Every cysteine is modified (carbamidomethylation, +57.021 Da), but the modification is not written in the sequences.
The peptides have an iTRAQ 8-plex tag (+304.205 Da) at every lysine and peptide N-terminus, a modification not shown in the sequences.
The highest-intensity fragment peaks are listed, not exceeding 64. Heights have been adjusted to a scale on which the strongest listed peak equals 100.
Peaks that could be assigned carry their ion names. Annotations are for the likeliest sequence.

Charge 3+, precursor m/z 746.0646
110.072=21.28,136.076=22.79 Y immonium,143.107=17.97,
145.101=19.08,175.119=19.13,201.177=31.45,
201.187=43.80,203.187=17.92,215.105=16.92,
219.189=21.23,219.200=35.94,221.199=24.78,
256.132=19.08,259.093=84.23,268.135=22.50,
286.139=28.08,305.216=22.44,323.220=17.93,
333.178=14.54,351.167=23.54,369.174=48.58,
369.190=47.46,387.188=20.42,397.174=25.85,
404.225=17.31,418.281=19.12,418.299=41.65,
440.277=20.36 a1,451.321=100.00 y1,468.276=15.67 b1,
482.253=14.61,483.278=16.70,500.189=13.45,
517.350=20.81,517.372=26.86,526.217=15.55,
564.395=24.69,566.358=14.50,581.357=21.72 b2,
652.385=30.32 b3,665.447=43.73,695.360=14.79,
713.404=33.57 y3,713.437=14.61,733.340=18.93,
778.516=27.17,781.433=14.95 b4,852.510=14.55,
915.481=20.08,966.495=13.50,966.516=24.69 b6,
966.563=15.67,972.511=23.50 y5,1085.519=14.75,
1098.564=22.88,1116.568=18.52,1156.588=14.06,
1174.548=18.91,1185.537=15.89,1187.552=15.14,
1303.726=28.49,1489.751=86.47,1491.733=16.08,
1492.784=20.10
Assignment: YLAEANVQAMQFDK (prob. 0.99)
Calculated mass: 2235.1819 Da
Error: -4.4 ppm
Observed mass: 2235.172 Da
Residues the ladder does not order: A5-N6, V7-A9, M10-Q11, F12-D13

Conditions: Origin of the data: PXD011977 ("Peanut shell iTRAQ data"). The biological source of the sample is Arachis hypogaea. Sample details: run type: fraction series; material: shell; extract: high-pH reversed-phase peptide fraction; itraq channels: mixed treatment conditions. The protease here was trypsin. MS used: TripleTOF 5600.